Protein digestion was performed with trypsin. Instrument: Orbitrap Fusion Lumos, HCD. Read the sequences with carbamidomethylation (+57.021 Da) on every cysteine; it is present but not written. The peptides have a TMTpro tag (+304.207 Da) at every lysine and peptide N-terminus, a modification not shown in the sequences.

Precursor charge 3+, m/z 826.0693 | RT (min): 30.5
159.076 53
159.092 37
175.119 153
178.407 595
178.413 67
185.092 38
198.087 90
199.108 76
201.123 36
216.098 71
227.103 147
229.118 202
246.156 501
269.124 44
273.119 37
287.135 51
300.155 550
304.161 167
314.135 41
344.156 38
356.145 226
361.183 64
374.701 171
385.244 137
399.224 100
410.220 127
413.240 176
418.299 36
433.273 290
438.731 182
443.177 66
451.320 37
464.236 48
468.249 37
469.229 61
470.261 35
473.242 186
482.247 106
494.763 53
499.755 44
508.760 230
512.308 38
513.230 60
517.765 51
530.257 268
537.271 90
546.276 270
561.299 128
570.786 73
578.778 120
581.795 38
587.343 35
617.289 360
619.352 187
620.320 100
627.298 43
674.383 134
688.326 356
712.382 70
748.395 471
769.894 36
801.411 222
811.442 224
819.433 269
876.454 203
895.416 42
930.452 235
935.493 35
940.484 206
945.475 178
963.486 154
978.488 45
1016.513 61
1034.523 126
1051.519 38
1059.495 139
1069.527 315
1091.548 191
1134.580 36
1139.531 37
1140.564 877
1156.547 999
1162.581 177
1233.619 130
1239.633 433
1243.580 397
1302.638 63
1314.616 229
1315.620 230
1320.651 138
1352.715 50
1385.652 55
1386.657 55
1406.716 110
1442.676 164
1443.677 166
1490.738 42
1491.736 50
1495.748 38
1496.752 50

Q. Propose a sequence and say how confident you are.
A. QWEAGSAGAASPEELASPEER, 0.99

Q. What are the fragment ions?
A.
int SA: 159.08
imm(W): 159.09
y1: 175.12
int SP: 185.09
int AGS-18: 198.09
int PE-28: 199.11
int AGS: 216.10
int PE: 227.10
int GSAG: 273.12
y2-17: 287.14
y2: 304.16
int SPE: 314.14
int PEE: 356.15
b1: 433.27
int SPEE: 443.18
int PEEL: 469.23
y4-17: 513.23
y4: 530.26
y10^2: 578.78
y5: 617.29
b2: 619.35
int PEELAS: 627.30
y6: 688.33
b3: 748.40
y7: 801.41
b4: 819.43
b5: 876.45
y8: 930.45
a6: 935.49
b6-18: 945.48
b6: 963.49
b7-18: 1016.51
b7: 1034.52
y9: 1059.50
b8: 1091.55
a9: 1134.58
y10-17: 1139.53
y10: 1156.55
b9: 1162.58
b10: 1233.62
y11: 1243.58
b11-18: 1302.64
y12: 1314.62
y12 13C: 1315.62
b11: 1320.65
y13: 1385.65
y13 13C: 1386.66
y14: 1442.68
y14 13C: 1443.68

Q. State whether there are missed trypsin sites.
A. No missed cleavages.

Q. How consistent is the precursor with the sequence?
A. That is an error of +0.9 ppm, since the calculated m/z is 826.0686.